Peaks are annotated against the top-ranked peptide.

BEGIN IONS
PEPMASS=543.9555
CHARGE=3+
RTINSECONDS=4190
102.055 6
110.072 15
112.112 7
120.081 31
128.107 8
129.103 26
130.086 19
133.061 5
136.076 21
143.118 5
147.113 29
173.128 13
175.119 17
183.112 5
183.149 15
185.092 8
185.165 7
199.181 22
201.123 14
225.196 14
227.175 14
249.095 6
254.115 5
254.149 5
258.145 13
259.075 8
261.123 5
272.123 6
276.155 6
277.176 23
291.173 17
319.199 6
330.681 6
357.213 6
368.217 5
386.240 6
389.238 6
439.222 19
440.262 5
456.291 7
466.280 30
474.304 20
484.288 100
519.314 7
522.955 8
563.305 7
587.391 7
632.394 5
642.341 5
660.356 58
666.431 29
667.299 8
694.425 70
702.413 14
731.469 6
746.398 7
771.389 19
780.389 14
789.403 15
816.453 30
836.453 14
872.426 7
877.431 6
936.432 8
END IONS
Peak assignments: 484.29 -> b4, 694.43 -> b6, 660.36 -> y6, 466.28 -> b4-H2O, 666.43 -> a6, 147.11 -> y1, 129.10 -> y1-H2O, 130.09 -> y1-NH3, 771.39 -> y7-H2O, 291.17 -> b5++, 789.40 -> y7, 201.12 -> SI internal, 173.13 -> SI-CO internal, 258.15 -> y2-H2O, 936.43 -> y8, 185.09 -> SP internal, 563.31 -> y5, 456.29 -> a4, 272.12 -> PSS internal, 389.24 -> y3, 276.16 -> y2, 102.06 -> immonium E, 330.68 -> y6++, 183.11 -> SI-H2O internal, 642.34 -> y6-H2O, 254.12 -> PSS-H2O internal
Possible sequences:
  [Delta:H(2)C(2)]-RITSPLM[Oxidation]EPSSIEK [85%]
Calculated mass: 1628.8444 Da
Precursor error: +0.2 ppm
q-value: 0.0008
Protein: Proteasome subunit alpha type-5 (PSMA5, P28066)
Species: Homo sapiens
Neutral mass: 1628.845 Da
Order not shown by the fragments: R1-S4

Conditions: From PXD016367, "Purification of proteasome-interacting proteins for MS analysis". In terms of species, the sample is from Homo sapiens. Conditions of this sample: strain: HCT116; material: cells; genotype: PSMD6-EGFP-3xFLAG knock-in (homozygous); treatment: formaldehyde cross-linking 0.2%; extract: anti-FLAG pull-down, FLAG peptide elution. Protein cleavage by trypsin. Acquisition details: instrument Q Exactive, fragmentation HCD.